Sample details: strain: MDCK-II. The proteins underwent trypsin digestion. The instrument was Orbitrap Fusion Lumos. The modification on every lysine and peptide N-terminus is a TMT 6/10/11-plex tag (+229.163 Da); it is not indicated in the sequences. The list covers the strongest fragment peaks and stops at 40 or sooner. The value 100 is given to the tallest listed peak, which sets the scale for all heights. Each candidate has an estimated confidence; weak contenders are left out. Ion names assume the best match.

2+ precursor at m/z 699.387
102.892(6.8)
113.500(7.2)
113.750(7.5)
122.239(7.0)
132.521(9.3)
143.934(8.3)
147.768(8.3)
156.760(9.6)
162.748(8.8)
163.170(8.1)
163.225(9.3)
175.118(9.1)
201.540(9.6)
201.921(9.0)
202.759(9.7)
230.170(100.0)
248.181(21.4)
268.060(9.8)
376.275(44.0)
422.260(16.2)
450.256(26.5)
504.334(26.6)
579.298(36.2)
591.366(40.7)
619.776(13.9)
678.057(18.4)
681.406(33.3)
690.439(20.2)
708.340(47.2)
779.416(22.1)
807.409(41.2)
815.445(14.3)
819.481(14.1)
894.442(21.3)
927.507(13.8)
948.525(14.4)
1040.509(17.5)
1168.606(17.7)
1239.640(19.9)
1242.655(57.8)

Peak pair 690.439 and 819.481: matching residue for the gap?
That is a gap of 129.042, so it matches glutamate (E) (residue mass 129.043).

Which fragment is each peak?
y1	376.275
y2	504.334
y3	591.366
y4	690.439
y5	819.481
y6	948.525
b2	450.256
b3	579.298
b4	708.340
b5	807.409
b6	894.442
a2	422.260
a5	779.416
cleaved tag	230.170

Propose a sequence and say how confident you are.
GYEEVSQK
How sure: 0.99